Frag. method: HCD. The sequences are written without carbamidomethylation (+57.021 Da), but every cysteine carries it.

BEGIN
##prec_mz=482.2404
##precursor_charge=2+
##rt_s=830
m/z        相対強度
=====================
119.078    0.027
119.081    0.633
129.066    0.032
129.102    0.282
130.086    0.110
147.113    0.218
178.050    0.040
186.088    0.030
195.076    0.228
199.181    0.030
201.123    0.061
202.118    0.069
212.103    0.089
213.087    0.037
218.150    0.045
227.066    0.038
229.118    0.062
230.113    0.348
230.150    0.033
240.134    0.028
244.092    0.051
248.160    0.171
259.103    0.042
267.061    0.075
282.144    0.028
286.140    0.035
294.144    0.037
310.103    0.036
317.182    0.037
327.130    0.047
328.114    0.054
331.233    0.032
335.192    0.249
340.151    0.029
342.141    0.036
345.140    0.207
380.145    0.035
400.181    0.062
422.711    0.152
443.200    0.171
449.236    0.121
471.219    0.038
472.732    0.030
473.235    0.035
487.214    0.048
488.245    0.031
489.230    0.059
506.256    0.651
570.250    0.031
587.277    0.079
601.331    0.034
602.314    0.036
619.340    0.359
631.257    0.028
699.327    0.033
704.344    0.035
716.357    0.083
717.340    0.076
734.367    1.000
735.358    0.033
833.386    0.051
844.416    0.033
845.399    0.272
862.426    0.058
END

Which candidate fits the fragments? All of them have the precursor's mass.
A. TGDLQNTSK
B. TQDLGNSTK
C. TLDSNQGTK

Pick B, TQDLGNSTK.

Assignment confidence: near certain
Assigned peaks: 129.10 is y1-H2O, 130.09 is y1-NH3, 147.11 is y1, 201.12 is internal DL-CO, 202.12 is a2, 212.10 is b2-H2O, 213.09 is b2-NH3, 229.12 is internal DL, 230.11 is b2, 230.15 is y2-H2O, 244.09 is internal QD, 248.16 is y2, 259.10 is internal GNS, 286.14 is internal DLG, 317.18 is y3-H2O, 327.13 is b3-H2O, 328.11 is b3-NH3, 335.19 is y3, 345.14 is b3, 400.18 is internal DLGN, 422.71 is y8-H2O++, 449.24 is y4, 473.24 is parent-H2O++, 488.25 is y5-H2O, 489.23 is y5-NH3, 506.26 is y5, 601.33 is y6-H2O, 602.31 is y6-NH3, 619.34 is y6, 716.36 is y7-H2O, 717.34 is y7-NH3, 734.37 is y7, 844.42 is y8-H2O, 845.40 is y8-NH3, 862.43 is y8